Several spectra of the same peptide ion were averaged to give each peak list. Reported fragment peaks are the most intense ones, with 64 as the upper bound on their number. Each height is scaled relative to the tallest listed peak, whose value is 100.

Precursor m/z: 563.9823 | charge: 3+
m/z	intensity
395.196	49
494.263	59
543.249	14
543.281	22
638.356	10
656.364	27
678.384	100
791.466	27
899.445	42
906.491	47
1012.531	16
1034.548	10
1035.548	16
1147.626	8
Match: LTAAWLQDLLAVGYR
Assignment confidence: 99%
Molecular formula: C79H124N20O21
Theoretical neutral mass: 1688.9250 Da
Order not shown by the fragments: L1-W5, L10-A11, G13-R15
Interpreted peaks: 678.384 (y6), 494.263 (y4), 395.196 (y3), 906.491 (y8), 899.445 (b8), 791.466 (y7), 656.364 (b6), 543.281 (b5), 1012.531 (b9), 543.249 (internal WLQD), 1034.548 (y9), 638.356 (b6-H2O), 1147.626 (y10)

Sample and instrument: Taxonomy: Zea mays. Fragmentation was done with CID.